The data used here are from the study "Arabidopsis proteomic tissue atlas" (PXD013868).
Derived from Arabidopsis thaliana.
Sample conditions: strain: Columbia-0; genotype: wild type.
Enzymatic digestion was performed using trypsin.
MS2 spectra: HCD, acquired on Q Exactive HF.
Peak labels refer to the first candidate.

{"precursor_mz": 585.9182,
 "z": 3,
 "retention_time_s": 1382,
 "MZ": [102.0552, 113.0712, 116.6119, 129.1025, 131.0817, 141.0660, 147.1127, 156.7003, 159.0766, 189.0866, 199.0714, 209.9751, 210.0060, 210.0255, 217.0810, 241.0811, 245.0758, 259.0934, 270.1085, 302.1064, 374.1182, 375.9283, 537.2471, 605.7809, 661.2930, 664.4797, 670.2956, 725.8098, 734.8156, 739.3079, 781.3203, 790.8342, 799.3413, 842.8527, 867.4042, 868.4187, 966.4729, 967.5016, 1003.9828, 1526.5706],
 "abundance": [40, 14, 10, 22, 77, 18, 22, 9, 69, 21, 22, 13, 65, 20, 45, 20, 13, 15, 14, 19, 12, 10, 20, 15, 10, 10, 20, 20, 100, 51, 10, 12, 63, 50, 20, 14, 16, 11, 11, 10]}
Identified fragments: 102.0552 (imm. E), 129.1025 (y1-H2O), 131.0817 (a2), 141.0660 (b2-H2O), 147.1127 (y1), 159.0766 (b2), 189.0866 (int. SE-CO), 199.0714 (int. SE-H2O), 217.0810 (int. SE), 241.0811 (int. EE-H2O), 245.0758 (int. ED), 259.0934 (int. EE), 270.1085 (b3-H2O), 374.1182 (int. EED), 537.2471 (y5), 605.7809 (y11^2+), 661.2930 (y12-H2O^2+), 670.2956 (y12^2+), 725.8098 (y13-H2O^2+), 734.8156 (y13^2+), 739.3079 (y7), 790.8342 (y14-NH3^2+), 799.3413 (y14^2+), 842.8527 (y15^2+), 867.4042 (y8), 966.4729 (y9)
Shortlist:
1. ASEEEDEVKSDSSSEK - 99%
Formula: C68H110N18O36
Calculated monoisotopic mass: 1754.7330 Da
Precursor mass error: -0.1 ppm
Bonds covered: 10 of 15
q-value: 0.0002
Observed mass: 1754.733 Da
Residues the ladder does not order: D6-E7, S10-D11, S12-E15